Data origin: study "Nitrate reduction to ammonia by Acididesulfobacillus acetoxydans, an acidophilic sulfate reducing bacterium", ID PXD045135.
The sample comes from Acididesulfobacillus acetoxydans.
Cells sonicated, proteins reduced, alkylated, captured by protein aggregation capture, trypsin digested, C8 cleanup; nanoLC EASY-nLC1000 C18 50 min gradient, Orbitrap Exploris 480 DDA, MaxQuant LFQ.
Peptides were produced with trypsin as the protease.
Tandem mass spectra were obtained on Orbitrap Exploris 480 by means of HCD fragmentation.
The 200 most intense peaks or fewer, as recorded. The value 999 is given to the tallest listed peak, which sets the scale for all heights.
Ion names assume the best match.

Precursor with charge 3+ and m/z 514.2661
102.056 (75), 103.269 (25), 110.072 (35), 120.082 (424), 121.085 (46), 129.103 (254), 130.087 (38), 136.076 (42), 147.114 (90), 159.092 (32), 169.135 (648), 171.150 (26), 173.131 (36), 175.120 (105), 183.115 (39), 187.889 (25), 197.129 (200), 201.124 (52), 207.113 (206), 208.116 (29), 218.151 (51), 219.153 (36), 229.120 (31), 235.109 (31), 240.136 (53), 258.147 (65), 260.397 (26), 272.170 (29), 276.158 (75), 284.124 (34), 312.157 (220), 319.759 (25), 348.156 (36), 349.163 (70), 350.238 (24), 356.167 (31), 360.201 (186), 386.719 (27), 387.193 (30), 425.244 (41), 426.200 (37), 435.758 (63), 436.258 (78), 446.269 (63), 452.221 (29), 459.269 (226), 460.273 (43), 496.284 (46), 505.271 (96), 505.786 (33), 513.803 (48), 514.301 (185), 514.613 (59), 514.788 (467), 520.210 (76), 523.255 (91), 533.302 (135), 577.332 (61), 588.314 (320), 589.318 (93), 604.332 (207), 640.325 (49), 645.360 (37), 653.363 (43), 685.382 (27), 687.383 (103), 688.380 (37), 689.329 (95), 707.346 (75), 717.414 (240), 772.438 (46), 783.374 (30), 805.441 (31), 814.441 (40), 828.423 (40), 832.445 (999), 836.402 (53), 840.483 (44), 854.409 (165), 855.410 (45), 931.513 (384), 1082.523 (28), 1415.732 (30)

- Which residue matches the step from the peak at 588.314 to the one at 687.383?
  Spacing 99.069 -> valine (V), residue mass 99.068.

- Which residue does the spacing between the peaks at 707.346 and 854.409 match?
  With a residue mass of 147.068, phenylalanine (F) matches the gap of 147.063.

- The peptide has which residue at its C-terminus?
  Residue: arginine (R).

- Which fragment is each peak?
  175.120,y1
360.201,y3
459.269,y4
588.314,y5
687.383,y6
240.136,b3
452.221,b5
523.255,b6
707.346,b8
854.409,b9
1082.523,b11
689.329,b8-H2O
836.402,b9-H2O
284.124,int. APD
102.056,immonium E
120.082,immonium F
121.085,immonium F M+1
460.273,y4 M+1
589.318,y5 M+1
855.410,b9 M+1

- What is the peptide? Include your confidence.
  APAPDAPSFVEVGQR
Certainty: 99%